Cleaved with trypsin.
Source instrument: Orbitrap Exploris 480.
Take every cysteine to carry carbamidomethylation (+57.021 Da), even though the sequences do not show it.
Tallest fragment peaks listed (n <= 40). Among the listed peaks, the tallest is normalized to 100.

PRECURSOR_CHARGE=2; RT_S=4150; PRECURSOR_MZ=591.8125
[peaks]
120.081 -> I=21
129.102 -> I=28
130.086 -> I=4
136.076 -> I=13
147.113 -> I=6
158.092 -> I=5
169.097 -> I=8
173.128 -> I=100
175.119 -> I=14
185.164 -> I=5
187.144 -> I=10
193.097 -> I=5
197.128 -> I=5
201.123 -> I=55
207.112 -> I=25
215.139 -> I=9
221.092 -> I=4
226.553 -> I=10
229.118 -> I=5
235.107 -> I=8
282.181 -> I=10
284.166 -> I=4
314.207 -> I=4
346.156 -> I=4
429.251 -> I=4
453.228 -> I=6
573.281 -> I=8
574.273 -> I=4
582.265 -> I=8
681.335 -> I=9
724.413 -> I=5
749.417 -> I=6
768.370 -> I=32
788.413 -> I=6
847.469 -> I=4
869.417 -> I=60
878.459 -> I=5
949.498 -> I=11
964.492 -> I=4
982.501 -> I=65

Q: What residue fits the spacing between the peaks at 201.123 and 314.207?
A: The gap is 113.084, which matches leucine or isoleucine (L/I), residue mass 113.084.

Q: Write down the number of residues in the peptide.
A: The peptide has 10 residues.

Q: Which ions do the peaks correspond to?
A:
y1 +R 175.119
y3 +MF 453.228
y4 +E 582.265
y5 +V 681.335
y6 +S 768.370
y7 +T 869.417
y8 +I 982.501
b2 +TV 201.123
b3 +I 314.207
y1-NH3 158.092
y8-H2O 964.492
a2 173.128
internal IT-CO 187.144
internal IT-H2O 197.128
internal IT 215.139
internal VE 229.118
immonium F 120.081

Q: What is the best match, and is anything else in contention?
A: TVITSVEMFR, probability 99%

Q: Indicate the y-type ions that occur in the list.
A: y1, y3, y4, y5, y6, y7 and y8.

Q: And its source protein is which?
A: Elongation factor Tu (tuf, H9UD99), residues 258 to 267.